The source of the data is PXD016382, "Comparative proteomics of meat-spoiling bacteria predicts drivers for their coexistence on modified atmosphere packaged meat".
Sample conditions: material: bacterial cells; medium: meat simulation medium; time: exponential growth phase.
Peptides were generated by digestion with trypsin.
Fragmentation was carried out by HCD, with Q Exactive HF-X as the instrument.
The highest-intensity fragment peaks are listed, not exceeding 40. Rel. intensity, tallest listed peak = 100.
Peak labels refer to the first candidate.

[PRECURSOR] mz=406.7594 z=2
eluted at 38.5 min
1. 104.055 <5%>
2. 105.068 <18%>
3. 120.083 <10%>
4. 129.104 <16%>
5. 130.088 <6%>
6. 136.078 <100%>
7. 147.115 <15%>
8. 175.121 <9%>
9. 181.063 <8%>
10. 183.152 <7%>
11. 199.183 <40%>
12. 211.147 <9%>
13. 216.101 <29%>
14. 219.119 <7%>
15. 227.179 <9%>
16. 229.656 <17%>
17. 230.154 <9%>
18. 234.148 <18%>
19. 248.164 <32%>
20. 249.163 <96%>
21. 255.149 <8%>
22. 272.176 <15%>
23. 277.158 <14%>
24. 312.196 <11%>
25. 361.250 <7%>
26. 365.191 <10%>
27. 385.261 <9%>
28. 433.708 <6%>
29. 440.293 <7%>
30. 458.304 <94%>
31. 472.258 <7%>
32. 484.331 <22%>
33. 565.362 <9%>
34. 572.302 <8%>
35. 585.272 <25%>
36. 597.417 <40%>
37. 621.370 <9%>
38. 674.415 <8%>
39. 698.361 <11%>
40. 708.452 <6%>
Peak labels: y1 = 175.12; y2 = 272.18; y3 = 385.26; y4 = 484.33; y5 = 597.42; b2 = 216.10; y2-NH3 = 255.15; y6-NH3 = 708.45; b6-NH3 = 621.37
Candidate peptides: {"SQLVIPR": "very high, 99%"}
Modifications: none | Theoretical neutral mass: 811.4916 Da | Precursor error: +15.6 ppm | Bonds covered: 5 of 6 | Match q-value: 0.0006 | Source protein: ATP-binding protein (MX635_10165, A0AAW8RF77) | Protein's organism: Carnobacterium divergens